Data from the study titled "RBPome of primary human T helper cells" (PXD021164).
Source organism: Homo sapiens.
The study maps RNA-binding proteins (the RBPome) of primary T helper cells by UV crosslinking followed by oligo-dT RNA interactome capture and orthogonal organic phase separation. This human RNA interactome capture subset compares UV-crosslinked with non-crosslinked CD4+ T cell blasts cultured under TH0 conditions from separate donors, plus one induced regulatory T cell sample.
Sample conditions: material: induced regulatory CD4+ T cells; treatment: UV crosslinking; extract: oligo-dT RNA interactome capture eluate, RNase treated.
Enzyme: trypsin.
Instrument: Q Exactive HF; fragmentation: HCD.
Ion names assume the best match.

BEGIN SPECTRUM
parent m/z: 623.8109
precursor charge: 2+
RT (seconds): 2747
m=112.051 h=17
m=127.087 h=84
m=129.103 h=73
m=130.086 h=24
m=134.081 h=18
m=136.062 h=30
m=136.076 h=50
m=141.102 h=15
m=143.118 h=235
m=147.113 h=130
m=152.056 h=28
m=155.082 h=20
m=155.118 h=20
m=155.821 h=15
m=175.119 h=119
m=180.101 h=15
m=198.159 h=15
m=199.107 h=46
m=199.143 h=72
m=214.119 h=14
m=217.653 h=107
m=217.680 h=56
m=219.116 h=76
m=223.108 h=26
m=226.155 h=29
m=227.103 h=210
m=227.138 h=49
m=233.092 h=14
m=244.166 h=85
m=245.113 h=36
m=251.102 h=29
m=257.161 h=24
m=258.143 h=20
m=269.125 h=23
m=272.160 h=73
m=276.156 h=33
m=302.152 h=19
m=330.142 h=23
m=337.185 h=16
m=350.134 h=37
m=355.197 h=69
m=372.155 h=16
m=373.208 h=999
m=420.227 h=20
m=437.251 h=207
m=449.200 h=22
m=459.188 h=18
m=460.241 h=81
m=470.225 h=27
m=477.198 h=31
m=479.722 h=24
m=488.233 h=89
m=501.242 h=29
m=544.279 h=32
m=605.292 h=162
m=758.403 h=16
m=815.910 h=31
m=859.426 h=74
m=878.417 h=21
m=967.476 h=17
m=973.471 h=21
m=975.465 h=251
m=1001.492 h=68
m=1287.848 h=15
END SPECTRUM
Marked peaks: 175.12: y1; 544.28: y5; 878.42: y8; 488.23: y9++; 272.16: b2; 975.47: b9; 479.72: y9-NH3++; 143.12: a1; 244.17: a2; 269.13: internal PGN; 136.08: immonium Y
Peptide: (cam)-ITPGNYGNTPR, toss-up, 60%
Precursor neutral mass: 1245.607 Da